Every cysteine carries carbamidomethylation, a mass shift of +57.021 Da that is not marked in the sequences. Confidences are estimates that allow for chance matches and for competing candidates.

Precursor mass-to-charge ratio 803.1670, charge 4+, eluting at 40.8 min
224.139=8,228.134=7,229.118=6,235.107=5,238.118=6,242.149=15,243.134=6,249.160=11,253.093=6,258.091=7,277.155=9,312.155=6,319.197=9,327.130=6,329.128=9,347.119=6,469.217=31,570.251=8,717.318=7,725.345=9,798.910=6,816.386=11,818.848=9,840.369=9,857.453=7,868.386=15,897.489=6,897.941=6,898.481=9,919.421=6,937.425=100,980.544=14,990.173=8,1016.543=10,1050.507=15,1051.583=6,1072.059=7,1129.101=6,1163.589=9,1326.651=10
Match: QISGSDFVKIEVIHDSKYLLPDNYETAK (probable, 90%)
Chemical formula: C145H225N35O47; Error: +3.0 ppm; Explained intensity: 72%; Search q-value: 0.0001; Organism: Roseburia intestinalis; Stretches of unproven order: Q1-I2, S3-K17, N23-E25, T26-K28
Fragment ions: [(319.197, "y3"), (725.345, "y6"), (840.369, "y7"), (937.425, "y8"), (469.217, "y8²⁺"), (1050.507, "y9"), (1163.589, "y10"), (1326.651, "y11"), (990.173, "y26³⁺"), (242.149, "b2"), (919.421, "y8-H2O"), (224.139, "b2-H2O"), (312.155, "b3-NH3"), (570.251, "b6-H2O"), (717.318, "b7-H2O"), (816.386, "b8-H2O"), (1072.059, "b19-NH3²⁺"), (798.910, "precursor-NH3⁴⁺"), (229.118, "int. EV"), (243.134, "int. IE"), (249.160, "int. YL-CO"), (253.093, "int. HD"), (277.155, "int. YL"), (327.130, "int. PDN"), (347.119, "int. SGSD")]

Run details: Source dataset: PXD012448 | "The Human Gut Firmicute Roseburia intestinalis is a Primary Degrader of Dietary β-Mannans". Sampled organism(s): Roseburia intestinalis L1-82. The sample: strain: L1-82; genome: PRJNA30005; medium: YCFA with 0.5% glucose; time: mid-exponential phase. Cleavage enzyme: trypsin. Instrument: Q Exactive (fragmentation by HCD).